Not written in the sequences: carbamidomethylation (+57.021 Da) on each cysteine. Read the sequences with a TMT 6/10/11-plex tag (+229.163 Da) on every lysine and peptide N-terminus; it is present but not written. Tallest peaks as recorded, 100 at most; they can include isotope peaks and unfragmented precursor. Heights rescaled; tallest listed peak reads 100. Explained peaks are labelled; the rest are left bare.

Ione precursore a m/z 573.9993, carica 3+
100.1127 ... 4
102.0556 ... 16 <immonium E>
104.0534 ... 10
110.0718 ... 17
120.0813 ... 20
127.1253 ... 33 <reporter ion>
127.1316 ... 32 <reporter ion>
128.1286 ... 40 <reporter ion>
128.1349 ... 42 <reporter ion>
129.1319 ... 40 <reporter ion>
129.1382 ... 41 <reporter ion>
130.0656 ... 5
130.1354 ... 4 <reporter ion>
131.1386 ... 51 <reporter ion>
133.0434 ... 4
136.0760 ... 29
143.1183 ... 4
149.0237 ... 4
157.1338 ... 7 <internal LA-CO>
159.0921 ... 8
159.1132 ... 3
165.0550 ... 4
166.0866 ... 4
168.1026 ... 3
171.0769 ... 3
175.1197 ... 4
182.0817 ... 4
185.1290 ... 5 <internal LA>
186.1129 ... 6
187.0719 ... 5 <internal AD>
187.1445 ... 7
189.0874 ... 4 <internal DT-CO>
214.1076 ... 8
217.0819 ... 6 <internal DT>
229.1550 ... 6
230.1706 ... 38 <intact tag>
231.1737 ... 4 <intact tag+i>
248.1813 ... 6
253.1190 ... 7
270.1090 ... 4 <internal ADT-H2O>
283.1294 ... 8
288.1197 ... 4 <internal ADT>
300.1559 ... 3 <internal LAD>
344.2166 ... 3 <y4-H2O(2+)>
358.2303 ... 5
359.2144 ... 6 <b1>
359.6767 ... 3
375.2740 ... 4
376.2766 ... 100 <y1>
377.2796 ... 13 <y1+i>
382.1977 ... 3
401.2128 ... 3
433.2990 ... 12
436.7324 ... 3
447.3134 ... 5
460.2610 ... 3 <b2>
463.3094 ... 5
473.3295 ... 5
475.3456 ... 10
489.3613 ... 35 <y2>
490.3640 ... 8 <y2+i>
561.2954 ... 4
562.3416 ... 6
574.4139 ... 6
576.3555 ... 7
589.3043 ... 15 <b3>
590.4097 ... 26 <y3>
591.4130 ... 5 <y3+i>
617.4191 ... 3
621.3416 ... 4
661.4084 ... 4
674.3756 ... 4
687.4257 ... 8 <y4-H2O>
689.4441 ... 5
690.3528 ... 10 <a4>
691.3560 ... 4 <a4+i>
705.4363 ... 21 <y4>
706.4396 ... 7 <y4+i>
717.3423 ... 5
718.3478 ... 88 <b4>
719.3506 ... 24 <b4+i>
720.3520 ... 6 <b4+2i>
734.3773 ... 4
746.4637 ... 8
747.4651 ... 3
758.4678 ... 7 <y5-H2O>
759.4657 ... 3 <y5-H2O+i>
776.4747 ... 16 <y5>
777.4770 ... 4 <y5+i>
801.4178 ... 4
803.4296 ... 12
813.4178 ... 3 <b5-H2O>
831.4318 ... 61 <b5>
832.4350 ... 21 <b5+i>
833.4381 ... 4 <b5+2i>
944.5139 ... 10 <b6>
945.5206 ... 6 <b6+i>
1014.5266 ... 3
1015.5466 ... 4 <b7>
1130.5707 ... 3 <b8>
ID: ETEEILADTLK [very high, 99%]
Modified residues: only the fixed ones
Explained intensity: 74%
Bond coverage: 10 of 10
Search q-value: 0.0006
Protein match: Eukaryotic translation initiation factor 6 (EIF6, I3KQH6)
Position in protein: 124-134
Stretches of unproven order: none

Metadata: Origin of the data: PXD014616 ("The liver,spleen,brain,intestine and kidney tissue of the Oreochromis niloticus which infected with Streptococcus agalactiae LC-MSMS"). Species of origin: Oreochromis niloticus niloticus. Conditions of this sample: fraction: 5. Protease: trypsin. The peptide ions were fragmented by HCD; the mass spectrometer was Q Exactive.